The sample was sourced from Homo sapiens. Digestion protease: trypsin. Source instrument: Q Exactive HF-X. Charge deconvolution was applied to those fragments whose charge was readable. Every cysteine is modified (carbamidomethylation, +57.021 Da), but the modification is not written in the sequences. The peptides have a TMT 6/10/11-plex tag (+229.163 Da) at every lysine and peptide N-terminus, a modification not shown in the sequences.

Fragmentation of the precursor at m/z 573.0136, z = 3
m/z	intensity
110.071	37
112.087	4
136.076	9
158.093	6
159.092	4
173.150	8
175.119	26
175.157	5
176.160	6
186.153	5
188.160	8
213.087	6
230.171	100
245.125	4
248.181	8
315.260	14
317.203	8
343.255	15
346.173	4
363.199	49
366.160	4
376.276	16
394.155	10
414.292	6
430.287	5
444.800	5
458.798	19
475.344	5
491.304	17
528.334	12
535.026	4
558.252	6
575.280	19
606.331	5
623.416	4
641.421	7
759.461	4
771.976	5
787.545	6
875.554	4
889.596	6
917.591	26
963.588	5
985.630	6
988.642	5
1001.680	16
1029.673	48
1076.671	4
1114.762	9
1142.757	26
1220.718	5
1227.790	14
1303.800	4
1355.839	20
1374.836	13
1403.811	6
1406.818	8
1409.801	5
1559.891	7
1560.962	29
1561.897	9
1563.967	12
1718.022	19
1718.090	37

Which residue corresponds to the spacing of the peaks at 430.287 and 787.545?
The gap comes to 357.258. The residue that fits is lysine (K) with a TMT 6/10/11-plex tag, residue mass 357.258.

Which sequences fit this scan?
* SLKELIPDTSR, very high

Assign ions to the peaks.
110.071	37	?
112.087	4	imm R-NH3
136.076	9	?
158.093	6	y(1)-NH3
159.092	4	?
173.150	8	?
175.119	26	y(1)
175.157	5	?
176.160	6	?
186.153	5	?
188.160	8	?
213.087	6	?
230.171	100	cleaved tag
245.125	4	y(2)-NH3
248.181	8	?
315.260	14	?
317.203	8	b(1)
343.255	15	?
346.173	4	y(3)-NH3
363.199	49	y(3)
366.160	4	?
376.276	16	?
394.155	10	?
414.292	6	?
430.287	5	b(2)
444.800	5	?
458.798	19	b(4)++
475.344	5	?
491.304	17	?
528.334	12	?
535.026	4	?
558.252	6	y(5)-NH3
575.280	19	y(5)
606.331	5	?
623.416	4	?
641.421	7	?
759.461	4	?
771.976	5	?
787.545	6	b(3)
875.554	4	?
889.596	6	?
917.591	26	?
963.588	5	?
985.630	6	?
988.642	5	?
1001.680	16	a(5)
1029.673	48	b(5)
1076.671	4	?
1114.762	9	a(6)
1142.757	26	b(6)
1220.718	5	?
1227.790	14	?
1303.800	4	?
1355.839	20	?
1374.836	13	?
1403.811	6	?
1406.818	8	?
1409.801	5	?
1559.891	7	?
1560.962	29	?
1561.897	9	?
1563.967	12	?
1718.022	19	?
1718.090	37	?

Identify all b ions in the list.
b1, b2, b3, b4, b5 and b6.

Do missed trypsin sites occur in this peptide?
1; cleavage was missed after K3.

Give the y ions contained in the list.
y1, y3 and y5.